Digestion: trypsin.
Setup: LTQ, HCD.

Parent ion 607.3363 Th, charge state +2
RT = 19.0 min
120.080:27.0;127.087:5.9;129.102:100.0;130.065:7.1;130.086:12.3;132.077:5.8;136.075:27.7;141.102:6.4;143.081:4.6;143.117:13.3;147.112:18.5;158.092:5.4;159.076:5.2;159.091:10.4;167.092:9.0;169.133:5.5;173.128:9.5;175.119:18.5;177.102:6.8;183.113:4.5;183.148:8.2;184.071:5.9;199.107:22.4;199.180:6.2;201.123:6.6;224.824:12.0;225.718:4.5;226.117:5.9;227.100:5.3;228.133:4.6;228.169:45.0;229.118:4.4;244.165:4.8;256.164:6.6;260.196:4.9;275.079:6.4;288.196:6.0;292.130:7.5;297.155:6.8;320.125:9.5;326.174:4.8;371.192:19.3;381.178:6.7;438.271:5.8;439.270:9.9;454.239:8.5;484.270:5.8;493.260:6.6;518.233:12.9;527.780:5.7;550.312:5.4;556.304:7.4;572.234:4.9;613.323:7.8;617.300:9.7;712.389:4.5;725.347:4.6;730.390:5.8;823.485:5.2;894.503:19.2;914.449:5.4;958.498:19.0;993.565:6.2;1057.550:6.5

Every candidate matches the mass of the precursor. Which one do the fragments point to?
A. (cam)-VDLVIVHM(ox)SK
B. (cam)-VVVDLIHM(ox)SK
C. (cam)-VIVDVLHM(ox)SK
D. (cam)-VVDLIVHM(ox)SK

Choose D, (cam)-VVDLIVHM(ox)SK. The b and y ion matches total 7 for A, 6 for B, 6 for C and 10 for D.

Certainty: highly likely, 85%
Peak annotations: 129.102 a1, 228.169 a2, 371.192 b3, 894.503 y8-CH4SO, 958.498 y8, 147.112 y1, 518.233 y4, 130.086 y1-NH3, 617.300 y5, 454.239 y4-CH4SO, 381.178 y3, 256.164 b2, 1057.550 y9, 993.565 y9-CH4SO, 484.270 b4, 730.390 y6, 712.389 y6-H2O